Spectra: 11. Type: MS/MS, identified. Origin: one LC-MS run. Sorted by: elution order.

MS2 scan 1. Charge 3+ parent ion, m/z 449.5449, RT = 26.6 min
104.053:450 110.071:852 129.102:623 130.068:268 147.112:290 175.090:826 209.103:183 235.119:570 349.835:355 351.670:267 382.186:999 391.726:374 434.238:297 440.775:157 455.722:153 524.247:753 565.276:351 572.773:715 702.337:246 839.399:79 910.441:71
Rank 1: MAPHAHHMGTTR
Conf.: 99%
Share of listed intensity explained: 81%
Protein: Oxidoreductase (PP_3133, Q88I68)
Labelled peaks: 434.24 (y4), 565.28 (y5), 702.34 (y6), 351.67 (y6++), 839.40 (y7), 910.44 (y8), 455.72 (y8++), 524.25 (y9++), 349.84 (y9+++), 572.77 (y10++), 382.19 (y10+++), 175.09 (a2), 209.10 (int HA), 235.12 (int PH), 104.05 (immonium M), 110.07 (immonium H)

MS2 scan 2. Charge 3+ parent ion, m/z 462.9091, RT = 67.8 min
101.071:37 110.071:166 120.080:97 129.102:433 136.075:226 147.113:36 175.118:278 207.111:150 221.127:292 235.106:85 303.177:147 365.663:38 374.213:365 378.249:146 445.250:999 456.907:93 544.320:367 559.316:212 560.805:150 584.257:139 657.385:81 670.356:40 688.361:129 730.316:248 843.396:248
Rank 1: SPDKC[Carbamidomethyl]AALVAAGAR
Conf.: 90%
Share of listed intensity explained: 53%
Protein: 3-hydroxyisobutyrate dehydrogenase family protein (PP_1143, Q88NR2)
Labelled peaks: 175.12 (y1), 303.18 (y3), 374.21 (y4), 445.25 (y5), 544.32 (y6), 730.32 (b7), 365.66 (b7++), 843.40 (b8), 456.91 (parent-H2O+++)

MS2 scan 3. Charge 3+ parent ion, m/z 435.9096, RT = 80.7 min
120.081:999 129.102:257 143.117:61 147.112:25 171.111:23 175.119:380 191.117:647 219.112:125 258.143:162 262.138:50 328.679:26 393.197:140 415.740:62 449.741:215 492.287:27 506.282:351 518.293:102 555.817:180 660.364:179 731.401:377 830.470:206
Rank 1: AFSGIVAGNVKDK
Conf.: 99%
Share of listed intensity explained: 69%
Protein: AMP nucleosidase (PP_3662, Q88GQ6)
Labelled peaks: 147.11 (y1), 262.14 (y2), 660.36 (y6), 731.40 (y7), 830.47 (y8), 415.74 (y8++), 219.11 (b2), 129.10 (y1-H2O), 191.12 (a2), 143.12 (int GI-CO), 171.11 (int GI), 258.14 (int SGI), 120.08 (immonium F)

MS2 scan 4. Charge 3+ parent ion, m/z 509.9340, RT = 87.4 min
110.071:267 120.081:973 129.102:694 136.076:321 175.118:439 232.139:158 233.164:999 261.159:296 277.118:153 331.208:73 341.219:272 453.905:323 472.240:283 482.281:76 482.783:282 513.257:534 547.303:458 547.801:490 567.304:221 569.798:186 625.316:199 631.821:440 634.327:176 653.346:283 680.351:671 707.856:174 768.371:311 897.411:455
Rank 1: LFEIKENGEHVGR
Conf.: 99%
Share of listed intensity explained: 54%
Protein: oligopeptidase A (BGP80_02900, A0A2S3W7L6)
Labelled peaks: 175.12 (y1), 232.14 (y2), 331.21 (y3), 768.37 (y7), 897.41 (y8), 513.26 (y9++), 569.80 (y10++), 707.86 (y12++), 472.24 (y12+++), 261.16 (b2), 625.32 (y11-H2O++), 233.16 (a2), 277.12 (int FE), 110.07 (immonium H), 120.08 (immonium F)

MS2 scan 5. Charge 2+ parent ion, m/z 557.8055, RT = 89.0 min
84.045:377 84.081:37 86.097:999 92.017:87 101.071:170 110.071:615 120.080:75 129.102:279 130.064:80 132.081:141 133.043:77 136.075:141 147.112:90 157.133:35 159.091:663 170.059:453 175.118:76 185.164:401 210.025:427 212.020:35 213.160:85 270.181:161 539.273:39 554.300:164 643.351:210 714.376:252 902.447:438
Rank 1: VLGMASGGVAPR
Conf.: 90%
Share of listed intensity explained: 36%
Labelled peaks: 175.12 (y1), 643.35 (y7), 902.45 (y10), 213.16 (b2), 270.18 (b3), 185.16 (a2), 86.10 (immonium L/I)

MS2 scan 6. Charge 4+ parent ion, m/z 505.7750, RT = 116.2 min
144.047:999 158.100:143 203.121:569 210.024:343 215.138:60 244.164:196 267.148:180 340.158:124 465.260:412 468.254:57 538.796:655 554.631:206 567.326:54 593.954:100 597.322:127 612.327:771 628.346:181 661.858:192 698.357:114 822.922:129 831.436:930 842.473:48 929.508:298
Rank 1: MVKPGGQVFFSTINRNPK
Conf.: 99%
Share of listed intensity explained: 73%
Protein: Ubiquinone biosynthesis O-methyltransferase (ubiG, Q88M10)
Labelled peaks: 244.16 (y2), 628.35 (y5), 842.47 (y7), 929.51 (y8), 465.26 (y8++), 538.80 (y9++), 612.33 (y10++), 661.86 (y11++), 831.44 (y15++), 554.63 (y15+++), 597.32 (y16+++), 698.36 (b7), 822.92 (b15-H2O++), 203.12 (a2), 215.14 (int TI), 340.16 (int PGGQ)

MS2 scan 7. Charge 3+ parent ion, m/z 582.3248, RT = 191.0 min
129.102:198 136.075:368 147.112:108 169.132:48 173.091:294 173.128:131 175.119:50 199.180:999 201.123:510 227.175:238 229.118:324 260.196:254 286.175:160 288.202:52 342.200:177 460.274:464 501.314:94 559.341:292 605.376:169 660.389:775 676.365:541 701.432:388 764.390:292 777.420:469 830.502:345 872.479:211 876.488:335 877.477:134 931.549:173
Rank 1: LIDLETETGLTVAEIK
Conf.: 99%
Share of listed intensity explained: 58%
Labelled peaks: 147.11 (y1), 260.20 (y2), 460.27 (y4), 559.34 (y5), 660.39 (y6), 830.50 (y8), 931.55 (y9), 227.18 (b2), 342.20 (b3), 129.10 (y1-H2O), 199.18 (a2), 173.13 (int TV-CO), 201.12 (int TV), 229.12 (int ID)

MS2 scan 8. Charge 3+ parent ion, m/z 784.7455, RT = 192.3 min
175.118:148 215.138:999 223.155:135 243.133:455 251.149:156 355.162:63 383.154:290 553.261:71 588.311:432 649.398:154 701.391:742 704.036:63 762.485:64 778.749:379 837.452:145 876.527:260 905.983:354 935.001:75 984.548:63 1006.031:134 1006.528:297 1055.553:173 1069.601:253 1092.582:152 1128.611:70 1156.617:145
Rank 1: EIVAEHGFELVDHNLVLYVR
Conf.: 90%
Share of listed intensity explained: 52%
Protein: Ferric uptake regulation protein (fur, Q52083)
Labelled peaks: 175.12 (y1), 649.40 (y5), 762.49 (y6), 876.53 (y7), 1128.61 (y9), 837.45 (y14++), 905.98 (y15++), 1055.55 (y18++), 704.04 (y18+++), 243.13 (b2), 215.14 (a2), 778.75 (parent-H2O+++)

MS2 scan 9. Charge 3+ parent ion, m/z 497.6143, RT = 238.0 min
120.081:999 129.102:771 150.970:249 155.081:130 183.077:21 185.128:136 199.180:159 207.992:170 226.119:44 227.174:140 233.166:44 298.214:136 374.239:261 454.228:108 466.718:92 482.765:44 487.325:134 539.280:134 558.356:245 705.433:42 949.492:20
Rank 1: LLAMLDEFAIGGLK
Conf.: 99%
Share of listed intensity explained: 75%
Protein: Biotin carboxylase (mccA, Q88FM2)
Labelled peaks: 374.24 (y4), 487.33 (y5), 558.36 (y6), 705.43 (y7), 949.49 (y9), 227.17 (b2), 298.21 (b3), 129.10 (y1-H2O), 199.18 (a2), 185.13 (int LA), 120.08 (immonium F)

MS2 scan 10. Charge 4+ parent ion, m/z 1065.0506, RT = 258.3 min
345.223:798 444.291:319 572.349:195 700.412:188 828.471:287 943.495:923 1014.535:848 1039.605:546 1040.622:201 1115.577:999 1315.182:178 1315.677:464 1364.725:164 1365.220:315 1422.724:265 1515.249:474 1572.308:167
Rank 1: LLEQLSQKVPAVTGLYAEFAHFADVDGELTADQQQVLGR
Conf.: 90%
Share of listed intensity explained: 91%
Protein: Phosphoribosylformylglycinamidine synthase (purL, Q88P16)
Labelled peaks: 345.22 (y3), 444.29 (y4), 572.35 (y5), 700.41 (y6), 828.47 (y7), 943.50 (y8), 1014.54 (y9), 1115.58 (y10), 1039.61 (b9), 1315.18 (b24++), 1364.73 (b25++), 1515.25 (b28++), 1315.68 (b24++ M+1), 1365.22 (b25++ M+1)

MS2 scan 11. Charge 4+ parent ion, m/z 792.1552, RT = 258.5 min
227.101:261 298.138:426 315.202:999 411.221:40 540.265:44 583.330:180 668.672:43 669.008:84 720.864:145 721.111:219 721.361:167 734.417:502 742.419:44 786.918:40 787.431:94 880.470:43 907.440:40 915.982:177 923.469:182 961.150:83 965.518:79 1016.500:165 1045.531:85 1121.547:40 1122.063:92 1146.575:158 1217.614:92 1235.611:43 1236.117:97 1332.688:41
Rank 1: SVVPEAIEVMIALHAC[Carbamidomethyl]DIATDYAIHTGIR
Conf.: 90%
Share of listed intensity explained: 12%
Protein: SAM-dependent methyltransferase (PP_5469, A0A140FW18)
Labelled peaks: 583.33 (y5), 1045.53 (y9), 1146.58 (y10), 1217.61 (y11), 1121.55 (y20++)

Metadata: Organism: Pseudomonas putida KT2440. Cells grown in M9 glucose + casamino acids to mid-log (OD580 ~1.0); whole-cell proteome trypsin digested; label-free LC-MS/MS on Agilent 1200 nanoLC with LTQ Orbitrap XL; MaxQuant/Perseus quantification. Experimental condition: strain: PaW85 (KT2440 isogenic); material: whole cells; genotype: rluA deletion; medium: M9 glucose + casamino acids; time: mid-log phase. Peptides were generated by digestion with trypsin. Acquired on LTQ Orbitrap XL.